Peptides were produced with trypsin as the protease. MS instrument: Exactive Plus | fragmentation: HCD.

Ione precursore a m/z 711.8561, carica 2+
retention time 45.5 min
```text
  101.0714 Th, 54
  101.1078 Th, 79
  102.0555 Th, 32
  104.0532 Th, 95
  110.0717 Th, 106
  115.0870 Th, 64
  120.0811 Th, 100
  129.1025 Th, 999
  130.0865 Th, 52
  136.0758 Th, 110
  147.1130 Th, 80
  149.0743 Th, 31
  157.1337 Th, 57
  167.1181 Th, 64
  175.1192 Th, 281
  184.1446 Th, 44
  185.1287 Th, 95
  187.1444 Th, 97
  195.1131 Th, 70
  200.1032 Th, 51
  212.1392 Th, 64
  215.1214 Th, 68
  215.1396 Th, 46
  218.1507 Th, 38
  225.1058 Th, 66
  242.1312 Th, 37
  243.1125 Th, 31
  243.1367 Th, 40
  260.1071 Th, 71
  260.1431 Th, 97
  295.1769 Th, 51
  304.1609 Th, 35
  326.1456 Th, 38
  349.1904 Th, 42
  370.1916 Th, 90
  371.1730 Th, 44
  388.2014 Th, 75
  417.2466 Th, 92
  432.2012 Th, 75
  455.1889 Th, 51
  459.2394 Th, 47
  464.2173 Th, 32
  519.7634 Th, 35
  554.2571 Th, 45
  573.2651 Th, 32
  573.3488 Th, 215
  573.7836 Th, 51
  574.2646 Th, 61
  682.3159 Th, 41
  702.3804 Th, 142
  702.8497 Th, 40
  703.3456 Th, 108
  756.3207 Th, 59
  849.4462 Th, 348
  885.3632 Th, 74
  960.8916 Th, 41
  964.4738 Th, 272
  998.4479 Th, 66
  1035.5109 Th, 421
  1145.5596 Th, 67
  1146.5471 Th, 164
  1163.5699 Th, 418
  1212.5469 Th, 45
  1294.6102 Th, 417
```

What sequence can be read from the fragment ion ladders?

The precursor sits at m/z 711.8561 with charge 2+, so the neutral mass is 1421.698 Da.

y ions in order from the C-terminus, measured from water plus a proton (19.018):
y1 175.1192: +156.1014 = R
y2 304.1609: +129.0417 = E
y3 417.2466: +113.0857 = L/I
y ion 702.3804: +285.1338 = a gap (could be E + R, or V + W, in either order)
y ion 849.4462: +147.0658 = F
y ion 964.4738: +115.0276 = D
y ion 1035.5109: +71.0371 = A
y ion 1163.5699: +128.0590 = Q
y ion 1294.6102: +131.0403 = M
Subtracting the last y ion from MH+: 128.09 = K

From the N-terminus, the b series, with one proton (1.007) as its origin:
b2 260.1431: +259.1358 = a gap (could be K + M, in either order)
b3 388.2014: +128.0583 = Q
b4 459.2394: +71.0380 = A
b5 574.2646: +115.0252 = D

Together the steps give KMQADF(285.1338 Da)LER, with each open stretch written as its mass. Any L could be I.

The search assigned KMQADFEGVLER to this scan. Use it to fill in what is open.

The gap of 285.1338 is EGV, calculated 285.132.
Total: 1421.697 Da calculated, 1421.698 Da from the precursor.

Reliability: very high
Interpreted peaks: y9+ 1035.51 | y10+ 1163.57 | y11+ 1294.61 | y7+ 849.45 | y1+ 175.12 | y8+ 964.47 | y10-NH3+ 1146.55 | y6+ 702.38 | precursor-NH3++ 703.35 | imm F 120.08 | b2+ 260.14 | imm M 104.05 | y3+ 417.25 | b3-H2O+ 370.19 | a1+ 101.11 | b3+ 388.20 | internal MQ 260.11 | y10-H2O+ 1145.56 | b5+ 574.26 | imm Q 101.07 | internal QA 200.10 | b4+ 459.24 | b3-NH3+ 371.17 | precursor-H2O++ 702.85 | b2-H2O+ 242.13 | y2+ 304.16 | imm E 102.06
Likely co-fragmented peptide: TSHEVQKIDVIEYEDMAK [z=3] - y1+ 147.11 | y2+ 218.15 | b3+ 326.15 | y3+ 349.19 | b4+ 455.19 | y4+ 464.22 | b5+ 554.26 | b6+ 682.32 | y6+ 756.32 | y7+ 885.36 | y8+ 998.45 | y10+ 1212.55